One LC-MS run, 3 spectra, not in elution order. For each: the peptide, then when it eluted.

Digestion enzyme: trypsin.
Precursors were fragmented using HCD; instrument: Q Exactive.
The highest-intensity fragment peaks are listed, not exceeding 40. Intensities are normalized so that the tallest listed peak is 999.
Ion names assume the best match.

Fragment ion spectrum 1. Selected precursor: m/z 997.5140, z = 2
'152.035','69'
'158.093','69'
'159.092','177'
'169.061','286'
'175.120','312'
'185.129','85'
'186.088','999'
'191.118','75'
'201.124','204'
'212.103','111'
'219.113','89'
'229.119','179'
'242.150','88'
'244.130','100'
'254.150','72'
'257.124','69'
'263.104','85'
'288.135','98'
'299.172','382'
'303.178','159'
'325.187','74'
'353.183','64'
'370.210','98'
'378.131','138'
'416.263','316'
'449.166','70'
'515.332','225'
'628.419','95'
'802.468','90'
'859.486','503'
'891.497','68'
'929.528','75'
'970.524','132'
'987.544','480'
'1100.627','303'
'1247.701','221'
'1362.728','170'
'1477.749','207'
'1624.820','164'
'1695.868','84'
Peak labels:
175.120 y1 +R
303.178 y2 +Q
416.263 y3 +L
515.332 y4 +V
628.419 y5 +I
802.468 y6 +C(+71.04)
859.486 y7 +G
987.544 y8 +Q
1100.627 y9 +I
1247.701 y10 +F
1362.728 y11 +D
1477.749 y12 +D
1624.820 y13 +F
1695.868 y14 +A
186.088 b2 +GQ
299.172 b3 +I
370.210 b4 +A
970.524 y8-NH3
169.061 b2-NH3
353.183 b4-NH3
158.093 a2
185.129 internal IA
191.118 internal AF-CO
219.113 internal AF
242.150 internal QI
263.104 internal FD
378.131 internal FDD
449.166 internal AFDD
Sequence: GQIAFDDFIQGC(+71.04)IVLQR
ID confidence: strong
RT: 24.7 min

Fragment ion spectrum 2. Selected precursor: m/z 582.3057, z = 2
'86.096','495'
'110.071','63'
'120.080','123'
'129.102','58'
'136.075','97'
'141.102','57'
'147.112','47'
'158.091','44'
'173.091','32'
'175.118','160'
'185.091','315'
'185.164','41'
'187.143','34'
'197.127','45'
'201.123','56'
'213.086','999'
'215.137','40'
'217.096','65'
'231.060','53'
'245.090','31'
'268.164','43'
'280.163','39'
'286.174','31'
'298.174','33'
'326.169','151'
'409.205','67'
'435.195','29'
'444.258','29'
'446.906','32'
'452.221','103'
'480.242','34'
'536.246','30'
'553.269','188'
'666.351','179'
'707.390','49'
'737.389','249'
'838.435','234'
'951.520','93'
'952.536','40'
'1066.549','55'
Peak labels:
175.118 y1 +R
452.221 y4 +GGY
553.269 y5 +T
666.351 y6 +L
737.389 y7 +A
838.435 y8 +T
951.520 y9 +L
1066.549 y10 +D
213.086 b2 +PD
326.169 b3 +L
158.091 y1-NH3
435.195 y4-NH3
536.246 y5-NH3
409.205 b4-H2O
480.242 b5-H2O
185.091 a2
298.174 a3
173.091 internal TA
187.143 internal LT-CO
197.127 internal LT-H2O
215.137 internal LT
268.164 internal LTA-H2O
286.174 internal LTA
86.096 imm(L/I)
136.075 imm(Y)
Sequence: PDLTALTGGYR
ID confidence: very strong
RT: 17.1 min

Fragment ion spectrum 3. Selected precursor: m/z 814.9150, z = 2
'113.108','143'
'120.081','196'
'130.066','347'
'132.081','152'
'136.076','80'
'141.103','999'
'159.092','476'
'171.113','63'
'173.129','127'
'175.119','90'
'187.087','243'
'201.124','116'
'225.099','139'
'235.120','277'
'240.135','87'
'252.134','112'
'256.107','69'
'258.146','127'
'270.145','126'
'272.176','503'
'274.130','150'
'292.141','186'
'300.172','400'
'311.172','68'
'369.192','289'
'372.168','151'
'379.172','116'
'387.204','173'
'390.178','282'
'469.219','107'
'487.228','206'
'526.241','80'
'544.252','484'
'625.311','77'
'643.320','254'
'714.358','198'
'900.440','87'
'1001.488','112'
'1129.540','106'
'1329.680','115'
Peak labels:
390.178 y3 +HSF
487.228 y4 +P
544.252 y5 +G
643.320 y6 +V
714.358 y7 +A
900.440 y8 +W
1001.488 y9 +T
1129.540 y11 +GA
300.172 b2 +IW
387.204 b3 +S
372.168 y3-H2O
469.219 y4-H2O
526.241 y5-H2O
625.311 y6-H2O
369.192 b3-H2O
272.176 a2
171.113 internal LG
173.129 internal SL-CO
201.124 internal SL
225.099 internal HS
235.120 internal PH
240.135 internal SLG-H2O
258.146 internal SLG
292.141 internal GPH
379.172 internal GPHS
120.081 imm(F)
159.092 imm(W)
Sequence: IWSLGATWAVGPHSF
ID confidence: very strong
RT: 24.3 min